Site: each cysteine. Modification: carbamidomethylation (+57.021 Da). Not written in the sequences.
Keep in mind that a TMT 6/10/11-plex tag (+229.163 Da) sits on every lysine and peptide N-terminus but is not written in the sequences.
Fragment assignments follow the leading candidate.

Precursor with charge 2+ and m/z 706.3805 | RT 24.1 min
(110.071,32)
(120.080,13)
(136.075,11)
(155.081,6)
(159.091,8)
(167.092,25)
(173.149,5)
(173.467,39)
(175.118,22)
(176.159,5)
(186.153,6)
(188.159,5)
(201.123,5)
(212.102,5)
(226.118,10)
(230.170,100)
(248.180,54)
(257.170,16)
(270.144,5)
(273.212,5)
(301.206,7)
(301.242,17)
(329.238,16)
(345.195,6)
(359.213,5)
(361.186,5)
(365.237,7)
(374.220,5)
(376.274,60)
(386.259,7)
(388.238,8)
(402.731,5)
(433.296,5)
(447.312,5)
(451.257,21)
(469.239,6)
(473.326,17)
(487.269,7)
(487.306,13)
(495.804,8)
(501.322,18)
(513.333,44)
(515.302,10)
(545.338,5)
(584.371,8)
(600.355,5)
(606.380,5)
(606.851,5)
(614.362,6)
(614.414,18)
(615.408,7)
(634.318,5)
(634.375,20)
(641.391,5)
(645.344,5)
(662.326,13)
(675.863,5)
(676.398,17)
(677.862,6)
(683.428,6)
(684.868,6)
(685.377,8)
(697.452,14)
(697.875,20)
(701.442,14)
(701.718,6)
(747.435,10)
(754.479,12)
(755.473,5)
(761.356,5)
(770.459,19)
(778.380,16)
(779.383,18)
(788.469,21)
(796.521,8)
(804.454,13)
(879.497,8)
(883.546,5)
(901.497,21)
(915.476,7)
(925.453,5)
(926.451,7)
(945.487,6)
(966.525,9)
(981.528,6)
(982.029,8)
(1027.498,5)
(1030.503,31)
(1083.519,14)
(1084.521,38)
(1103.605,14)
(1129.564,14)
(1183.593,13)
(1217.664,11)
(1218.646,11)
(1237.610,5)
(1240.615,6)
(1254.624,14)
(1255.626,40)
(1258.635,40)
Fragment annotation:
175.118 → y1
778.380 → y7
925.453 → y8
1083.519 → y10
329.238 → b1
386.259 → b2
487.306 → b3
634.375 → b4
761.356 → y7-NH3
301.242 → a1
606.380 → a4
120.080 → immonium F
230.170 → intact tag
Rank 1: VGTFPFSANSR (prob. 0.90)
Bonds covered: 5 of 10 | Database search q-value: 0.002 | From protein: Dihydrolipoamide dehydrogenase (CTHT_0048590, G0SB20) | Residues: 414-424 | Taxon: Chaetomium thermophilum | Stretches of unproven order: P5-S10

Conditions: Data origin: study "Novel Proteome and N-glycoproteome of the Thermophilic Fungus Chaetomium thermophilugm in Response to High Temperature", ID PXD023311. Biological source: Thermochaetoides thermophila. Sample details: strain: CGMCC 3.17990; material: mycelium; medium: CCM medium; time: 3 days growth; temperature: 30, 50 and 55 °C mixed in one TMT set; fraction: 16. Proteolysis was carried out with trypsin. Note that the data were acquired on Q Exactive Plus with HCD fragmentation.